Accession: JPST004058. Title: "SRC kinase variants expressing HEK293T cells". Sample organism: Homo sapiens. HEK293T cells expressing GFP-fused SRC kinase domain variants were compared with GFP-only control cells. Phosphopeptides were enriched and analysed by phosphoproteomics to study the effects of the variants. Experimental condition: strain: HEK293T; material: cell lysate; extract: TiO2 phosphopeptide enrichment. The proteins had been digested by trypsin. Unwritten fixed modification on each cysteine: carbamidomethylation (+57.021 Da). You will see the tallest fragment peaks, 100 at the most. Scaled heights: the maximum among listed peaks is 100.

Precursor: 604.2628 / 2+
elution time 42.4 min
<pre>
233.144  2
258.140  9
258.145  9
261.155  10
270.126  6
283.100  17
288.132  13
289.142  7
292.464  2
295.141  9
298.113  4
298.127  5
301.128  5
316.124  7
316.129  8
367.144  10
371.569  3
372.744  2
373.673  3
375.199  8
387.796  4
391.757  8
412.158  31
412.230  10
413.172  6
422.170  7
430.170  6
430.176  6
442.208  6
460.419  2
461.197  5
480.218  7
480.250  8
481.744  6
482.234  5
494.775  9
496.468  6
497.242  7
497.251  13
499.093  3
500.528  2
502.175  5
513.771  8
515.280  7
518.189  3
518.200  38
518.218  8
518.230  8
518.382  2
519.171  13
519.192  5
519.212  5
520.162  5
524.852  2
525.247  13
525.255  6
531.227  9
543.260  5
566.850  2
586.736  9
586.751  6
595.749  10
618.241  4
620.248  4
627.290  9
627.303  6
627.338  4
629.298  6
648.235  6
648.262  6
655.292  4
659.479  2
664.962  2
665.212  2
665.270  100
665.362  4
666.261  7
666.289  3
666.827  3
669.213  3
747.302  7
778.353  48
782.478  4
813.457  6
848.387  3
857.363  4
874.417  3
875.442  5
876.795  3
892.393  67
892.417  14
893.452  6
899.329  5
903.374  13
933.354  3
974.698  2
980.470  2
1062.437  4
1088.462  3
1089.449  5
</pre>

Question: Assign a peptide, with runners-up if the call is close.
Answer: EWNLFY[Phospho]QK (prob. 0.99)

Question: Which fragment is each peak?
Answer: 258.145 is y2-NH3, 288.132 is a2, 301.128 is WN internal, 316.129 is b2, 375.199 is NLF internal, 412.158 is b3-H2O, 430.170 is b3, 518.200 is y3, 525.247 is b4-H2O, 531.227 is y7-NH3²⁺, 543.260 is b4, 595.749 is p-NH3²⁺, 665.270 is y4, 778.353 is y5, 892.393 is y6, 933.354 is b6

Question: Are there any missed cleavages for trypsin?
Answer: Zero.

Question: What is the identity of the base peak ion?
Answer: That's y4 at m/z 665.270, in other words the last 4 residues (FYQK), charge 1+.

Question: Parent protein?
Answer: ATP-dependent DNA helicase Q5 (RECQL5, O94762), residues 503 to 510.

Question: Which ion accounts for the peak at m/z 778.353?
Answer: m/z 778.353 is y5: the last 5 residues (LFYQK), charge 1+.